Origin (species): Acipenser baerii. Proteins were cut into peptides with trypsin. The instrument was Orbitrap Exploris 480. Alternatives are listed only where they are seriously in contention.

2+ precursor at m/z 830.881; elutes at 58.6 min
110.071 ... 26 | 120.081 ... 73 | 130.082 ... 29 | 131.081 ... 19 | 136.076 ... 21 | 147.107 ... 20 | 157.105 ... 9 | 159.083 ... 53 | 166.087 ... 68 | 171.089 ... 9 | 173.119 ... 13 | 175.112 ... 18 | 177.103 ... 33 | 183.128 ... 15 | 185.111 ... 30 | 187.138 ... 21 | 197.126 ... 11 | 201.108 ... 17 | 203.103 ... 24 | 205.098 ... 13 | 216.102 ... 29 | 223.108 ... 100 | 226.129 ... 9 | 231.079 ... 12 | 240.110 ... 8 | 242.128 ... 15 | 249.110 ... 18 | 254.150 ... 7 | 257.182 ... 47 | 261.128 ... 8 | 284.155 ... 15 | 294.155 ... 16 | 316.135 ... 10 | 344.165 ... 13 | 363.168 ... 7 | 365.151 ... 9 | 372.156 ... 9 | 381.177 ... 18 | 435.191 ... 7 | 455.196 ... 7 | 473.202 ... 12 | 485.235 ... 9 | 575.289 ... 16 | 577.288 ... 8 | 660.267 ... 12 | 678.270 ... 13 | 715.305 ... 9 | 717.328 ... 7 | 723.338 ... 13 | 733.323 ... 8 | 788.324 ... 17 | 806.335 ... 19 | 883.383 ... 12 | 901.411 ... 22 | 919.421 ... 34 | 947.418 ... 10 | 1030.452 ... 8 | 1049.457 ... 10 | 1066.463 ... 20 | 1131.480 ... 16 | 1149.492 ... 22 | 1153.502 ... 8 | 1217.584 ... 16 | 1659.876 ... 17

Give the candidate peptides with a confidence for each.
  TTMTNEQLM[Oxidation]TISAGF: 0.99

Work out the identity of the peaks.
  223.108 y2
  120.081 imm. F
  166.087 y1
  919.421 b8
  203.103 b2
  901.411 b8-18
  1149.492 b10-18
  1066.463 b9
  806.335 b7
  381.177 y4
  788.324 b7-18
  205.098 y2-18
  473.202 int. TNEQ
  660.267 b6-18
  316.135 b3-18
  485.235 int. NEQL
  435.191 b4
  363.168 y4-18

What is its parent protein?
Serum albumin 2 (EOD39_11471, A0A662YVA5, Acipenser ruthenus), residues 601 to 615 (shared; other genes: 1).

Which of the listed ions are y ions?
y1, y2 and y4.

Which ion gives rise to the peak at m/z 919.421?
That's b8 at m/z 919.421, in other words the first 8 residues (TTMTNEQL), charge 1+.